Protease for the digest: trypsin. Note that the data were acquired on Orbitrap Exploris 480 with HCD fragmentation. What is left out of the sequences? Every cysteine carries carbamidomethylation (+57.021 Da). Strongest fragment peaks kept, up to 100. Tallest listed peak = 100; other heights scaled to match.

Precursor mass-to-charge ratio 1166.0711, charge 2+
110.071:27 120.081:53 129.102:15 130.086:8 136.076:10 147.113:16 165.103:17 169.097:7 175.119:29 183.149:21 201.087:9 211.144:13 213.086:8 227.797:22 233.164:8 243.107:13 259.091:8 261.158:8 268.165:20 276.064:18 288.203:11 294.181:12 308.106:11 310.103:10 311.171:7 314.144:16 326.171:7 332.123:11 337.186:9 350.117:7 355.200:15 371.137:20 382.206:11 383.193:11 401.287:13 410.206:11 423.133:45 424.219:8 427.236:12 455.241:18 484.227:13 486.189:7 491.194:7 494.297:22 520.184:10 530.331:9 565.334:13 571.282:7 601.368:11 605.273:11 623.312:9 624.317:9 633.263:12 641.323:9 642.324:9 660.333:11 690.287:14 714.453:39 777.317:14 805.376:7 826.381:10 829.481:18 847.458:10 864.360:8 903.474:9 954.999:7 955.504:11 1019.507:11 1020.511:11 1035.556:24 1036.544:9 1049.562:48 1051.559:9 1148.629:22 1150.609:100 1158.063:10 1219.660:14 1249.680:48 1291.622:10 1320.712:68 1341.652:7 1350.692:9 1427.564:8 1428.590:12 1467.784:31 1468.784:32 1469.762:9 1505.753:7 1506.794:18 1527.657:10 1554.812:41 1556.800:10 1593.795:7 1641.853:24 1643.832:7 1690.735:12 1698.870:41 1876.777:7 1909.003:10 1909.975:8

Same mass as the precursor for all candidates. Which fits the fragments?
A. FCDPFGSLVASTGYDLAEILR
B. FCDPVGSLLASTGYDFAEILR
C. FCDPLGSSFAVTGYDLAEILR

The peptide is FCDPLGSSFAVTGYDLAEILR (C).

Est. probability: 99%
Annotation: 120.081 -> imm. F; 136.076 -> imm. Y; 175.119 -> y1; 183.149 -> internal PL-CO; 201.087 -> internal AE; 211.144 -> internal PL; 213.086 -> internal DP; 268.165 -> internal PLG; 276.064 -> internal CD; 288.203 -> y2; 308.106 -> b2; 326.171 -> internal DPL; 355.200 -> internal PLGS; 383.193 -> internal DPLG; 401.287 -> y3; 423.133 -> b3; 520.184 -> b4; 530.331 -> y4; 601.368 -> y5; 605.273 -> a5; 633.263 -> b5; 690.287 -> b6; 714.453 -> y6; 777.317 -> b7; 829.481 -> y7; 864.360 -> b8; 954.999 -> y18 2+; 955.504 -> y18 2+ 13C; 1049.562 -> y9; 1150.609 -> y10; 1249.680 -> y11; 1320.712 -> y12; 1467.784 -> y13; 1468.784 -> y13 13C; 1554.812 -> y14; 1641.853 -> y15; 1698.870 -> y16; 1909.003 -> y18